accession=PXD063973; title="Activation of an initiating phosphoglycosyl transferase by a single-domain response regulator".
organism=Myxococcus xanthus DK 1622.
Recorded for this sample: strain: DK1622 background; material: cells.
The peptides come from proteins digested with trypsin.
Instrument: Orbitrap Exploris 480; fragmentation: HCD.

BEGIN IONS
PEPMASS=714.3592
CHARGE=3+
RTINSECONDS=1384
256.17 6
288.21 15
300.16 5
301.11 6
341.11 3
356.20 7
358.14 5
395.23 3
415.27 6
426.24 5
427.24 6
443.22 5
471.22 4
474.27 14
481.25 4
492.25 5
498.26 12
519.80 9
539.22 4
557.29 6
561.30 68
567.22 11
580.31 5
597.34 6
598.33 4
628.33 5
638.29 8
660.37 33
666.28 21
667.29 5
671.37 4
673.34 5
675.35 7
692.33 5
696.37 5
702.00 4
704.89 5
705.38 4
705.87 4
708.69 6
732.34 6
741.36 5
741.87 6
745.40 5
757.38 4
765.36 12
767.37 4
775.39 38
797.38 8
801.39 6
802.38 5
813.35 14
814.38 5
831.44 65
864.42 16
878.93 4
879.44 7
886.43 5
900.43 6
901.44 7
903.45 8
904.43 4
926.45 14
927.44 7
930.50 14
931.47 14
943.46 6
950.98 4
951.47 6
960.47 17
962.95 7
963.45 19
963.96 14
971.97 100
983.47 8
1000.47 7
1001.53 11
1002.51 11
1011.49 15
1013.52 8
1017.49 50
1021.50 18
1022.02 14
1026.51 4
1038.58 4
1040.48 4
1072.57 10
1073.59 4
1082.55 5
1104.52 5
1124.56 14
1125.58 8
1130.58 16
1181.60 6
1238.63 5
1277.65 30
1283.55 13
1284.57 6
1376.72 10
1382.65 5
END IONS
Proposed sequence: VVGEENHVFLGGQDVSGEIR
Match confidence: 99%
Could also be: none
Modified residues: none
Intensity explained: 55%
Backbone bonds with an ion: 16 of 19
Stretches of unproven order: E5-N6, G17-E18, I19-R20
Labelled peaks: y18(2+) at 971.97; y5 at 561.30; y10 at 1017.49; y7 at 775.39; y6 at 660.37; y12 at 1277.65; y18-NH3(2+) at 963.45; y19(2+) at 1021.50; y9 at 960.47; y11 at 1130.58; b8 at 864.42; y2 at 288.21; b9 at 1011.49; y4 at 474.27; b10 at 1124.56; b7 at 765.36; y13 at 1376.72; y8 at 903.45; internal-LGGQ at 356.20; y18-H2O(2+) at 962.95; b18(2+) at 927.44; y10-NH3 at 1000.47; internal-GQD at 301.11; b3 at 256.17; b14(2+) M+1 at 741.87; y17(2+) at 943.46; b11 at 1181.60; precursor-NH3(3+) at 708.69; b14-H2O(2+) at 732.34; internal-GEI at 300.16; y8-NH3 at 886.43; b14(2+) at 741.36; y8-H2O(2+) at 443.22; b12 at 1238.63; internal-GGQD at 358.14; y14(2+) at 757.38; y16(2+) at 878.93